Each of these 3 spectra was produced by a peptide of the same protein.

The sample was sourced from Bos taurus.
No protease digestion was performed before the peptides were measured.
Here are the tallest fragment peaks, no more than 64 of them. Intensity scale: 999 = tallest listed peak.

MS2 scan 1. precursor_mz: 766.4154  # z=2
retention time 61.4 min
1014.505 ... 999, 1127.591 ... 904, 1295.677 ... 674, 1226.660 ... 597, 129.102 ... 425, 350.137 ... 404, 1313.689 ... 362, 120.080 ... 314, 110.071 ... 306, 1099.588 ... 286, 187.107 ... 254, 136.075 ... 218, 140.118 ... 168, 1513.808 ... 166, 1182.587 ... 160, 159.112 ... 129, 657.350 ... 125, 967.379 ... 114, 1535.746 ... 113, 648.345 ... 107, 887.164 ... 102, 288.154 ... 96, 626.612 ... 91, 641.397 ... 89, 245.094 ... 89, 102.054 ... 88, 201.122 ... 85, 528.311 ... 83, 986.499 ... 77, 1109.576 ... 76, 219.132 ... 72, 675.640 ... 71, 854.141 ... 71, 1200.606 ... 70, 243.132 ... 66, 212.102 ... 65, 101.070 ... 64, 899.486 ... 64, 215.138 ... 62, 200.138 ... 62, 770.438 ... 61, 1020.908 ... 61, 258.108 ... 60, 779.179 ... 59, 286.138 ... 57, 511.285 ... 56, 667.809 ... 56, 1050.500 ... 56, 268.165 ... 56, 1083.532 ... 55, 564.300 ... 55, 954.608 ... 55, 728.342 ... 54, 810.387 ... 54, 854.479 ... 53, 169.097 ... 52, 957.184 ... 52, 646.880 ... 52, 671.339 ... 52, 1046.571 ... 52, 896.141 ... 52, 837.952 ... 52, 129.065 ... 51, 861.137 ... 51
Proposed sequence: SKALQLEEDIVSVT
Certainty: 0.98
Identified fragments: 219.13 -> y2 | 528.31 -> b5 | 641.40 -> b6 | 770.44 -> b7 | 899.49 -> b8 | 1014.51 -> b9 | 1127.59 -> b10 | 564.30 -> b10^2 | 1226.66 -> b11 | 1313.69 -> b12 | 657.35 -> b12^2 | 102.05 -> y1-H2O | 201.12 -> y2-H2O | 288.15 -> y3-H2O | 986.50 -> y9-H2O | 511.29 -> b5-NH3 | 1109.58 -> b10-H2O | 1295.68 -> b12-H2O | 648.35 -> b12-H2O^2 | 159.11 -> int VS-CO | 169.10 -> int VS-H2O | 187.11 -> int VS | 200.14 -> int KA | 215.14 -> int LE-CO | 243.13 -> int LE | 101.07 -> imm. Q

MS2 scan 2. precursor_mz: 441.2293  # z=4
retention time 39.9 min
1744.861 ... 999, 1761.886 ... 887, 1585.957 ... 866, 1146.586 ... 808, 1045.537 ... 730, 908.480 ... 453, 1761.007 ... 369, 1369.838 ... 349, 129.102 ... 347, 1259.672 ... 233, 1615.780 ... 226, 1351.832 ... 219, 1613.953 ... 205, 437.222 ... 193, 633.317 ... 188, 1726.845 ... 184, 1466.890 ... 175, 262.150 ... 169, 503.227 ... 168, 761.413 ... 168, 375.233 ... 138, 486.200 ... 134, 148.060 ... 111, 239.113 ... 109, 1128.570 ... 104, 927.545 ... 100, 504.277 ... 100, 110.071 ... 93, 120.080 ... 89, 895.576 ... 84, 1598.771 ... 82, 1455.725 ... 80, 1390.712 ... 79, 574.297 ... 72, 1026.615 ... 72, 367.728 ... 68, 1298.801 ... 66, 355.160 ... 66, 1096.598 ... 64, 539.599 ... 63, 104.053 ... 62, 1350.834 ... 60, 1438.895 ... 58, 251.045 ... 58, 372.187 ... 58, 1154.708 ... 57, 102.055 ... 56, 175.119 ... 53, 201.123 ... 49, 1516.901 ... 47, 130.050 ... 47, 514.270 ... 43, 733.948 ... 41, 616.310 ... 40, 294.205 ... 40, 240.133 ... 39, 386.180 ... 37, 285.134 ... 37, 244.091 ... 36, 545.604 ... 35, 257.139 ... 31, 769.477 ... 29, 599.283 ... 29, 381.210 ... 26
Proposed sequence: KENMITHFKEEISR
Certainty: 0.99
Identified fragments: 175.12 -> y1 | 262.15 -> y2 | 375.23 -> y3 | 504.28 -> y4 | 633.32 -> y5 | 761.41 -> y6 | 381.21 -> y6^2 | 908.48 -> y7 | 1045.54 -> y8 | 1146.59 -> y9 | 1259.67 -> y10 | 1390.71 -> y11 | 372.19 -> b3 | 503.23 -> b4 | 616.31 -> b5 | 514.27 -> y8-H2O^2 | 1128.57 -> y9-H2O | 1615.78 -> y13-H2O | 240.13 -> b2-H2O | 355.16 -> b3-NH3 | 486.20 -> b4-NH3 | 599.28 -> b5-NH3 | 1761.89 -> p | 386.18 -> int THF | 102.06 -> imm. E | 104.05 -> imm. M | 110.07 -> imm. H | 120.08 -> imm. F

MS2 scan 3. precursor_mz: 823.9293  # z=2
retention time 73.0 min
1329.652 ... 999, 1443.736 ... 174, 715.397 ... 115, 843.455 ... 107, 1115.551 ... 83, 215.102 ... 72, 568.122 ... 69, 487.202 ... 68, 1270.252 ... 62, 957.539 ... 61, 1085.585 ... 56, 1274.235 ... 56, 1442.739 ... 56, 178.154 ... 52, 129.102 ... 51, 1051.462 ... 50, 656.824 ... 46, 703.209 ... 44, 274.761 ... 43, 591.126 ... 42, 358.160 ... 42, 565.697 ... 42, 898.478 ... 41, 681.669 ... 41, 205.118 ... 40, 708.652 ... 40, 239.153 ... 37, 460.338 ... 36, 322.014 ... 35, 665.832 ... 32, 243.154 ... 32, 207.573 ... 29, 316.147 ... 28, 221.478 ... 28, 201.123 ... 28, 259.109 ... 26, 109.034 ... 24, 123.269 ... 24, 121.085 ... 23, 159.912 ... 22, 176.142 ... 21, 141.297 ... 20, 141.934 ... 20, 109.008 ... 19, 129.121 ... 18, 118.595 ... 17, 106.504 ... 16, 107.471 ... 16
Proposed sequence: DVTSKALQLEEDIVS
Certainty: 0.99
Identified fragments: 205.12 -> y2 | 215.10 -> b2 | 316.15 -> b3 | 715.40 -> b7 | 843.46 -> b8 | 1085.59 -> b10 | 1329.65 -> b12 | 1442.74 -> b13 | 201.12 -> int VT | 358.16 -> int EDI | 487.20 -> int LEED

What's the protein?
Tax1-binding protein 1 homolog (TAX1BP1, Q2KJE0).

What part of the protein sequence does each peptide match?
DVTSKALQLEEDIVS (226-240), SKALQLEEDIVSVT (229-242), KENMITHFKEEISR (311-324).

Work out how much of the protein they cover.
They cover 4% of the protein, 31 of its 817 residues.